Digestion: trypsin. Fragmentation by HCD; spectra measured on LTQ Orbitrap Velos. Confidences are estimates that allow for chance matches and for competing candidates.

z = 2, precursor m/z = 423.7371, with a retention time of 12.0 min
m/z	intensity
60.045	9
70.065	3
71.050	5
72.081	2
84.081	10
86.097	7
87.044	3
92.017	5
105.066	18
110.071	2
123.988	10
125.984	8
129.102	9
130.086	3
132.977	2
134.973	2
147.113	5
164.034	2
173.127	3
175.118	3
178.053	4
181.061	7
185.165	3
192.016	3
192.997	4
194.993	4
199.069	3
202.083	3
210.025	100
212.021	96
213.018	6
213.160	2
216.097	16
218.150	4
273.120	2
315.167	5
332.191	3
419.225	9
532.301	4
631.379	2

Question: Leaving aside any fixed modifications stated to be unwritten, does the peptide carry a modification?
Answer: No, nothing to report.

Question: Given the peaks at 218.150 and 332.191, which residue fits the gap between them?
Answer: Peak-to-peak difference 114.041; matches asparagine (N), residue mass 114.043.

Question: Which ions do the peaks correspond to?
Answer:
mz,ion
216.097,b2
84.081,K-17 immonium
60.045,a1
129.102,y1-18
419.225,y4
86.097,L/I immonium
147.113,y1
315.167,b3
218.150,y2
332.191,y3
130.086,y1-17
199.069,b2-17
631.379,y6
72.081,V immonium

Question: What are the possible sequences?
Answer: SQVISNAK (confident)

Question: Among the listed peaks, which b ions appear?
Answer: b2 and b3.

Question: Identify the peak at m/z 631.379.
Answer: Ion y6 is the peak at m/z 631.379: the last 6 residues (VISNAK), charge 1+.